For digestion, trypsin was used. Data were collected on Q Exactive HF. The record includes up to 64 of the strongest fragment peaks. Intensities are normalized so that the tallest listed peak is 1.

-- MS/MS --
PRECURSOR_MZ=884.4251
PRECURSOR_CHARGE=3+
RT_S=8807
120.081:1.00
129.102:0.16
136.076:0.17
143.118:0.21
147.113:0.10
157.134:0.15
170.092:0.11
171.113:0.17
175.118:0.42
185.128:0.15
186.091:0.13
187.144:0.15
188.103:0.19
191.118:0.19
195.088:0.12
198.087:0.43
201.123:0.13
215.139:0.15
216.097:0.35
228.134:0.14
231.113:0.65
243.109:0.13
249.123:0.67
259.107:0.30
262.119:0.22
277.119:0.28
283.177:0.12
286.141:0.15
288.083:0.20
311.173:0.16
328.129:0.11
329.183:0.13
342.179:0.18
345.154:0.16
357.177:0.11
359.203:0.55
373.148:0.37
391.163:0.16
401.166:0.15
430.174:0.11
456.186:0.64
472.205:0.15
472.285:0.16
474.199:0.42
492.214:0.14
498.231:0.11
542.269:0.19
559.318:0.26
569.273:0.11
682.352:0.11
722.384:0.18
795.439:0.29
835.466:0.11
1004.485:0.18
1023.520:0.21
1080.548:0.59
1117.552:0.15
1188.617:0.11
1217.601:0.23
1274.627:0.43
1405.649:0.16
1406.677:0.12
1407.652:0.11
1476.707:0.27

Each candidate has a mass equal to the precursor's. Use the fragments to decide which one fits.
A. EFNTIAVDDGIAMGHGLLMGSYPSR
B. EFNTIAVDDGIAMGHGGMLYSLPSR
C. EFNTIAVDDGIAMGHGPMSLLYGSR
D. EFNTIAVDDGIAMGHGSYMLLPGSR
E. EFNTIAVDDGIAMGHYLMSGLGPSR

The answer is B.

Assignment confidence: confident
What each peak is: immonium F at 120.081, immonium Y at 136.076, int. AV-CO at 143.118, int. IA-CO at 157.134, int. AV at 171.113, y1 at 175.118, int. IA at 185.128, int. TI-CO at 187.144, int. NT-CO at 188.103, int. GH at 195.088, int. NT-H2O at 198.087, int. SL at 201.123, int. TI at 215.139, int. NT at 216.097, y4-NH3 2+ at 228.134, a2 at 249.123, b2-H2O at 259.107, int. FN at 262.119, b2 at 277.119, int. AVD at 286.141, int. DDG at 288.083, int. NTI-H2O at 311.173, int. NTI at 329.183, y3-NH3 at 342.179, int. DGIA at 357.177, y3 at 359.203, b3-H2O at 373.148, b3 at 391.163, int. AVDD at 401.166, y4 at 472.285, b4-H2O at 474.199, b4 at 492.214, y5 at 559.318, y6 at 722.384, y7 at 835.466, y9 at 1023.520, y10 at 1080.548, y11 at 1217.601, y12 at 1274.627, y13 at 1405.649, y14 at 1476.707